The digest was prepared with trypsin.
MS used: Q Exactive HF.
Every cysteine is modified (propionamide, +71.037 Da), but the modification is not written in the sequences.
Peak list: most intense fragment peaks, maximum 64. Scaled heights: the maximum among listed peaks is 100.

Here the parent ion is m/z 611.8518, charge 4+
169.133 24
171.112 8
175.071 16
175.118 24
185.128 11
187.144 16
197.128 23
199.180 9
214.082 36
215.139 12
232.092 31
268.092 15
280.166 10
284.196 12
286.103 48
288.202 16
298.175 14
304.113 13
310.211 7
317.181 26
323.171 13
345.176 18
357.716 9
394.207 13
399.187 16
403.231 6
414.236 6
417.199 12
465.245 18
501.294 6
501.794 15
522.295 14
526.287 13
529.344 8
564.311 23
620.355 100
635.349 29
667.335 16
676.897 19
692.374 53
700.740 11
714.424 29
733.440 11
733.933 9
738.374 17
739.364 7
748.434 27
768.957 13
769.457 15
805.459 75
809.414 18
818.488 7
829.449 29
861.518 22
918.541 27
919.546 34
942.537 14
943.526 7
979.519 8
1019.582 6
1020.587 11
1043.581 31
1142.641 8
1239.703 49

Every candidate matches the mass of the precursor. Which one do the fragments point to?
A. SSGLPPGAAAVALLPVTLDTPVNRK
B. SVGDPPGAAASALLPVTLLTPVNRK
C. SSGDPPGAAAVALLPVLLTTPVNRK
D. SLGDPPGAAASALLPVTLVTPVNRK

SSGLPPGAAAVALLPVTLDTPVNRK, option A. b and y ions matched: 21 for A, 2 for B, 4 for C and 2 for D.

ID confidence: 99%
Peak identities: y6 (714.42), y6 2+ (357.72), y7 (829.45), y8 (942.54), y9 (1043.58), y9 2+ (522.30), y10 (1142.64), y11 (1239.70), y11 2+ (620.36), y12 2+ (676.90), y13 2+ (733.44), y14 2+ (768.96), y15 2+ (818.49), y21 3+ (700.74), b2 (175.07), b3 (232.09), b4 (345.18), b8 (667.34), b9 (738.37), b10 (809.41), b12 (979.52), b3-H2O (214.08), a4 (317.18), internal PVT-H2O (280.17), internal VAL (284.20), internal PVT (298.18), internal LPV (310.21), internal PPGA (323.17), internal PPGAA (394.21), internal PPGAAA (465.25), internal PVTLD (526.29), y14 2+ iso1 (769.46)